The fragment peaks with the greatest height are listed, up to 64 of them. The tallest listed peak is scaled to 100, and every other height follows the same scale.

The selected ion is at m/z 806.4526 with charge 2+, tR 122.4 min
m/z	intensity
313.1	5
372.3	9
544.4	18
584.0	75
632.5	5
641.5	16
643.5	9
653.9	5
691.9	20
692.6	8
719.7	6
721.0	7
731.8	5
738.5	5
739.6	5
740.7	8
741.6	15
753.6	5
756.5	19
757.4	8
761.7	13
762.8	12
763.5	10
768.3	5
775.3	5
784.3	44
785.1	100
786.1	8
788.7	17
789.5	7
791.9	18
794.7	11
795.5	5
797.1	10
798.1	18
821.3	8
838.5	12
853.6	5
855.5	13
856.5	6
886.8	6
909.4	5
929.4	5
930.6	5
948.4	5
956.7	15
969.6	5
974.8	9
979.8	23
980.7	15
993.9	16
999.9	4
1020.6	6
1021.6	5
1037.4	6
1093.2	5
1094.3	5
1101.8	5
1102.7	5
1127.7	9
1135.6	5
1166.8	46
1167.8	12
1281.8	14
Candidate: (+43.01)-SVTDPLTVLVGDKPK
Match probability: 85%
Next best: none
Modified residues: carbamylation on the N-terminus | Molecular formula: C71H122N18O24 | Mass error: +1.7 ppm | Intensity explained: 39% | Bonds covered: 10 of 14 | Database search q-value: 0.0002 | Taxon: Bacillus subtilis
Peak assignments: 372.3 y3+ | 544.4 y5+ | 643.5 y6+ | 756.5 y7+ | 855.5 y8+ | 956.7 y9+ | 1166.8 y11+ | 584.0 y11++ | 1281.8 y12+ | 641.5 y12++ | 691.9 y13++ | 741.6 y14++ | 757.4 b7+ | 856.5 b8+ | 969.6 b9+ | 738.5 y7-H2O+ | 313.1 b3-H2O+ | 838.5 b8-H2O+ or y8-NH3+ | 1167.8 y11+ iso1

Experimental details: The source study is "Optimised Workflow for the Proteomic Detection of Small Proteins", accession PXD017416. The sample comes from Bacillus subtilis subsp. subtilis str. 168. Experimental condition: strain: 168 trp+; material: cells; extract: Lys-C digest; method: LTQ Orbitrap Elite, CID. Spectra were acquired by CID fragmentation. Low-resolution MS/MS; allow 0.5 m/z on fragment masses.